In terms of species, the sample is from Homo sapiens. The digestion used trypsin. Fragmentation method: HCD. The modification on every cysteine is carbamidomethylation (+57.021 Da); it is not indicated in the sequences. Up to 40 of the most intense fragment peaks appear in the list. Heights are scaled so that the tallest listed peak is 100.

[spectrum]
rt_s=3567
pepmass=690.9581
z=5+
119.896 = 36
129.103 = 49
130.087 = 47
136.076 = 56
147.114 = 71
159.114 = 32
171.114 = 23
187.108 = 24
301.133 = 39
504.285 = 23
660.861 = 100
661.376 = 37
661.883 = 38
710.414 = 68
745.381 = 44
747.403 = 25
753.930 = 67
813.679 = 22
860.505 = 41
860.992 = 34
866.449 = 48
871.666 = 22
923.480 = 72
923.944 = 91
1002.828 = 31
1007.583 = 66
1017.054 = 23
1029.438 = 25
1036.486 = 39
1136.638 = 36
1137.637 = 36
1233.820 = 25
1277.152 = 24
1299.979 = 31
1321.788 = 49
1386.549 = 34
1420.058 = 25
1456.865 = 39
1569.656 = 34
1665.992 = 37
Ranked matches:
1. YHQRPTFRQM(ox)QLENVSVALEFLDRESIK, 60%
2. another sequence or form, 40%
Ion assignments: 147.114 [y1]; 747.403 [y6]; 860.505 [y7]; 504.285 [y8++]; 660.861 [y11++]; 710.414 [y12++]; 753.930 [y13++]; 301.133 [b2]; 129.103 [y1-H2O]; 130.087 [y1-NH3]; 136.076 [Imm-Y]